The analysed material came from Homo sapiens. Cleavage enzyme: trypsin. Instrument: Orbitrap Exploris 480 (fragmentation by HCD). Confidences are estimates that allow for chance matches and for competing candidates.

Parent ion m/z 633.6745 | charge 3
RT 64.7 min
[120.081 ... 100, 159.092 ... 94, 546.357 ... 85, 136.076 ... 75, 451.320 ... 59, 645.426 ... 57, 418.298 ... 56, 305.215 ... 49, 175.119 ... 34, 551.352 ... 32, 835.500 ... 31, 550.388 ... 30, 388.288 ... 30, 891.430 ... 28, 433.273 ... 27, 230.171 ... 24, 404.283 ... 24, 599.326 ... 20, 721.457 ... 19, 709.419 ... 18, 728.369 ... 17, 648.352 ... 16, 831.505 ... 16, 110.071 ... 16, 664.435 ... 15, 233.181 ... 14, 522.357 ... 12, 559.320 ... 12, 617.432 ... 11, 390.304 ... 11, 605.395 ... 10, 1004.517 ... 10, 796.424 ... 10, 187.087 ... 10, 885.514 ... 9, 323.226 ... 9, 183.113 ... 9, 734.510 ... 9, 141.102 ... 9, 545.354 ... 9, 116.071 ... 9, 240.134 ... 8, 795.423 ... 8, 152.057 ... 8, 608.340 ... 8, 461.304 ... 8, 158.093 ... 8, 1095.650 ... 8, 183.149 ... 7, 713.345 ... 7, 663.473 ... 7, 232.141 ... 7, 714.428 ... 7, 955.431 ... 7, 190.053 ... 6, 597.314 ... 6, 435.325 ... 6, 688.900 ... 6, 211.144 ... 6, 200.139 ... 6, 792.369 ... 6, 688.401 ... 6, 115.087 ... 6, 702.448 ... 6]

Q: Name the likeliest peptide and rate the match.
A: [+304.2071]-IQVWLYEQVNM[+15.9949]R
Estimated confidence: very strong, 99%

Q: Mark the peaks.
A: 159.09 is W immonium | 546.36 is b2 | 136.08 is Y immonium | 645.43 is b3 | 418.30 is b1 | 305.22 is tag ion | 175.12 is y1 | 891.43 is y7-CH4SO | 599.33 is y5-CH4SO | 728.37 is y6-CH4SO | 831.51 is b4 | 617.43 is a3 | 390.30 is a1 | 1004.52 is y8-CH4SO | 158.09 is y1-NH3 | 955.43 is y7 | 792.37 is y6

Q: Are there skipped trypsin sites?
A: Zero.